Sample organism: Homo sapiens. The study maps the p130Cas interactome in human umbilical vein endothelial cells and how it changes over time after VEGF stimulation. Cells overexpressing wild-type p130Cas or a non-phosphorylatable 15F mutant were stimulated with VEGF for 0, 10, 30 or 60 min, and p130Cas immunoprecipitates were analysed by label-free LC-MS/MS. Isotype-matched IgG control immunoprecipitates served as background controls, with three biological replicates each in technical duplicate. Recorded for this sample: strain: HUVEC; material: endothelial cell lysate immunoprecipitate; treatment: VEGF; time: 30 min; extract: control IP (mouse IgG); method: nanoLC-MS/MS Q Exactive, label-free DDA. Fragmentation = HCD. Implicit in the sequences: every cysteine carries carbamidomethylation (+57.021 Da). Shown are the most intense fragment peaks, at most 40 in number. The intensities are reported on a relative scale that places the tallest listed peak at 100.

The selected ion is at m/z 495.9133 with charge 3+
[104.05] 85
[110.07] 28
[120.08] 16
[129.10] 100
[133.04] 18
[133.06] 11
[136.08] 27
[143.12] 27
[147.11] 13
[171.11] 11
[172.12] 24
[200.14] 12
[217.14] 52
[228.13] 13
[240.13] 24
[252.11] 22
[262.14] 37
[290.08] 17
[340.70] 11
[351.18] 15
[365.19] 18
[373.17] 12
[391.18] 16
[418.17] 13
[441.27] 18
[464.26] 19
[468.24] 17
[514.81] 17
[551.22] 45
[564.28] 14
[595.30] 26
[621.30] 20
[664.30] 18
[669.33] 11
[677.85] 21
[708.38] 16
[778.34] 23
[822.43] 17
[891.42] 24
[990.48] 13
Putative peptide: MLNHVLNICEKD
Assignment confidence: secure, 99%
Elemental formula: C62H104N18O20S2
Precursor error: +4.4 ppm
Neutral mass: 1484.718 Da
Order not shown by the fragments: K11-D12
Ions assigned: 104.05 = imm M, 110.07 = imm H, 133.04 = imm C(cam), 200.14 = internal-LN-CO, 217.14 = a(2)+, 228.13 = internal-LN, 252.11 = internal-NH, 262.14 = y(2)+, 290.08 = internal-CE, 351.18 = internal-NHV, 365.19 = internal-LNH, 373.17 = y(3)-H2O+, 391.18 = y(3)+, 418.17 = internal-CEK, 464.26 = internal-LNHV, 551.22 = y(4)+, 564.28 = y(9)++, 595.30 = b(5)+, 621.30 = y(10)++, 664.30 = y(5)+, 669.33 = y(11)-NH3++, 677.85 = y(11)++, 708.38 = b(6)+, 778.34 = y(6)+, 822.43 = b(7)+, 891.42 = y(7)+, 990.48 = y(8)+